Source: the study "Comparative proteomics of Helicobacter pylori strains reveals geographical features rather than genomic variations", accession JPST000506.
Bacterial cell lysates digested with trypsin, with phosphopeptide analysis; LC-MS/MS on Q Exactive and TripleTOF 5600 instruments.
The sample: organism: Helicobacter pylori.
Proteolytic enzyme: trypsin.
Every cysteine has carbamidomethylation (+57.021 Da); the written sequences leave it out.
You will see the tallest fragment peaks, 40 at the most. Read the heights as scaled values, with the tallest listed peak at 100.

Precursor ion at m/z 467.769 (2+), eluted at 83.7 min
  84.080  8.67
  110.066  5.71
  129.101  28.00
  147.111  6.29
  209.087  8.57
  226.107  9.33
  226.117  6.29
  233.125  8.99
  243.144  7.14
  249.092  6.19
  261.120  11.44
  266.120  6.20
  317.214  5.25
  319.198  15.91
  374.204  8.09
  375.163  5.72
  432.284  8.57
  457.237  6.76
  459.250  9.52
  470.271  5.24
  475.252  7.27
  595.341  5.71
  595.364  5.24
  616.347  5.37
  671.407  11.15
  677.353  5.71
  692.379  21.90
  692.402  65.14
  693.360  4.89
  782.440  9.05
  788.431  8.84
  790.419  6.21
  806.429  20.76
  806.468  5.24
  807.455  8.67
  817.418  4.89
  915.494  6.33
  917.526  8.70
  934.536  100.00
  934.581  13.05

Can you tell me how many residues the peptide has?
8 residues.

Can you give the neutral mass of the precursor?
It is 933.523 Da, since (m/z − 1.00728) × 2 gives that value.

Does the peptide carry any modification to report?
No, there is none to report.

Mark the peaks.
147.111 → y1 +K
319.198 → y3 +TA
432.284 → y4 +I
595.341 → y5 +Y
692.402 → y6 +P
806.429 → y7 +N
243.144 → b2 +KN
616.347 → b5 +PYI
788.431 → b7 +TA
129.101 → y1-H2O
226.117 → b2-NH3
459.250 → precursor-NH3^2
934.536 → precursor
475.252 → int PYIT
84.080 → Imm-K-NH3

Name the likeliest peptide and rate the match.
KNPYITAK
Est. probability: 99%
Next best: -

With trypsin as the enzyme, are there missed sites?
1 altogether: after K1.

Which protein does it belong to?
Outer membrane protein (EGW01_06945, A0A2A6SR89, Helicobacter pylori), residues 215 to 222 (other genes whose proteins hold it: 38).